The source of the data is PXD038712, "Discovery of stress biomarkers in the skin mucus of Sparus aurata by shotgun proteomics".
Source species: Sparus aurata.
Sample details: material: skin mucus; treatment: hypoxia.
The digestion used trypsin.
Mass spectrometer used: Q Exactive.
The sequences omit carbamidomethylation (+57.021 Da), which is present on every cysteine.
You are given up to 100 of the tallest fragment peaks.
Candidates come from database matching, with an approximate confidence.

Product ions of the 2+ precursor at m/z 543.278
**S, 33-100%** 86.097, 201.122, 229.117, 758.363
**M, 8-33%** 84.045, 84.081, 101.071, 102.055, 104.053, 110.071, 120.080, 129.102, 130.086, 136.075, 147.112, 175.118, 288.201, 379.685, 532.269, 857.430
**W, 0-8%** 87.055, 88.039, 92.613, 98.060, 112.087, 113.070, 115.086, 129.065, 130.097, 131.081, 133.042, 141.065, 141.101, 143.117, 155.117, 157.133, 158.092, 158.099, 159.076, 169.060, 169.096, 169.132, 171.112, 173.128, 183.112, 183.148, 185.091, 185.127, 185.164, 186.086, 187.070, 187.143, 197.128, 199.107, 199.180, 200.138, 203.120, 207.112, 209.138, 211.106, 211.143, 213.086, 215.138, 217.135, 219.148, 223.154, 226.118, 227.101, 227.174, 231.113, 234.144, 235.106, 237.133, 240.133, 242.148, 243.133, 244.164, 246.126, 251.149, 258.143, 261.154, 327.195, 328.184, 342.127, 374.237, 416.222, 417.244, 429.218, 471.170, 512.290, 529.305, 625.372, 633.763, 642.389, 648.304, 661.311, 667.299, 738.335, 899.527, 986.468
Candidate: VEVPEDELR
Reliability: 0.99
Elemental formula: C46H76N12O18 | Theoretical neutral mass: 1084.5401 Da | Intensity explained: 54% | Backbone bonds with an ion: 8 of 8 | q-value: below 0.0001 | Taxon: Sparus aurata
Peak identities:
175.118: y1
288.201: y2
417.244: y3
532.269: y4
661.311: y5
758.363: y6
379.685: y6(2+)
857.430: y7
429.218: y7(2+)
986.468: y8
229.117: b2
328.184: b3
158.092: y1-17
211.106: b2-18
201.122: a2
169.132: internal-VP-28
197.128: internal-VP
199.107: internal-PE-28
215.138: internal-EL-28
227.101: internal-PE
243.133: internal-EL
342.127: internal-PED
471.170: internal-PEDE
84.045: imm(E-18)
86.097: imm(L/I)
88.039: imm(D)
102.055: imm(E)
112.087: imm(R-17)